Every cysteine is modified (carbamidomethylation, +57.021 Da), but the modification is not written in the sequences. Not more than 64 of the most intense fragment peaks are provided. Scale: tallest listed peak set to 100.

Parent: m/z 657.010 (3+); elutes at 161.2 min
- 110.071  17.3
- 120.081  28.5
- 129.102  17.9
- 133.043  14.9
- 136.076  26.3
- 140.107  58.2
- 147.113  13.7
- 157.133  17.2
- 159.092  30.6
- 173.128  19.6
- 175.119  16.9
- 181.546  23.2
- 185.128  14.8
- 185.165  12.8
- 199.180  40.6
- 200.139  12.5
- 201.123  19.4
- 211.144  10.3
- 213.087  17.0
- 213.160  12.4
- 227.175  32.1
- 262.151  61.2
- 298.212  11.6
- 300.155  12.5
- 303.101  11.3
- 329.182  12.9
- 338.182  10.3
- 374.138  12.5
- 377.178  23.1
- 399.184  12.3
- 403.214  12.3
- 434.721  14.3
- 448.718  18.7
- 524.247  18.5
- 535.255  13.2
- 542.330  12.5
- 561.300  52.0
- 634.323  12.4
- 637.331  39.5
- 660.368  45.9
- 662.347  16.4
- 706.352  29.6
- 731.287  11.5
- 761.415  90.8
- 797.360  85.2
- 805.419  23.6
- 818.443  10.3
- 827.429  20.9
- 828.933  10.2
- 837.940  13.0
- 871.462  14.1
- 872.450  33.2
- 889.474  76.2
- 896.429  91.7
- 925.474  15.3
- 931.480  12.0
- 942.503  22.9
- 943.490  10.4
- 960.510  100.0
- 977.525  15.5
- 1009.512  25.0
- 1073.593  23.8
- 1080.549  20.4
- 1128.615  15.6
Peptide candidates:
* SLHDALCVLAQTVK(prop)DSR [90%]
Molecular formula: C83H141N25O28S | Calculated monoisotopic mass: 1968.0099 Da | Intensity explained: 63% | Backbone bonds with an ion: 14 of 16 | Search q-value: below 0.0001 | Source protein: T-complex protein 1 subunit beta (CCT2, P78371) | Protein positions: 389-405 | Order not fixed by the main ion series: S1-L2, D4-A5
Matched peaks: 175.119 -> y1, 262.151 -> y2, 377.178 -> y3, 561.300 -> y4, 660.368 -> y5, 761.415 -> y6, 889.474 -> y7, 960.510 -> y8, 1073.593 -> y9, 201.123 -> b2, 338.182 -> b3, 524.247 -> b5, 637.331 -> b6, 797.360 -> b7, 399.184 -> b7²⁺, 896.429 -> b8, 448.718 -> b8²⁺, 1009.512 -> b9, 1080.549 -> b10, 871.462 -> y7-H2O, 872.450 -> y7-NH3, 942.503 -> y8-H2O, 943.490 -> y8-NH3, 173.128 -> a2, 157.133 -> internal AL-CO, 185.128 -> internal AL, 185.165 -> internal VL-CO, 213.160 -> internal VL, 300.155 -> internal K(prop)D, 329.182 -> internal QTV, 110.071 -> immonium H, 133.043 -> immonium C(cam)

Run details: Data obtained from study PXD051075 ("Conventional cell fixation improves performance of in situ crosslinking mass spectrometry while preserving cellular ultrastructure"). Species in the dataset: Escherichia coli and Homo sapiens. Conditions of this sample: strain: A549; material: cells; treatment: no fixation; dose: 1 mM labeling reagent; time: 30 min labeling; medium: Ham's F-12K with 10% FBS. The enzyme used for digestion was trypsin. Fragmentation: HCD; instrument: Orbitrap Eclipse.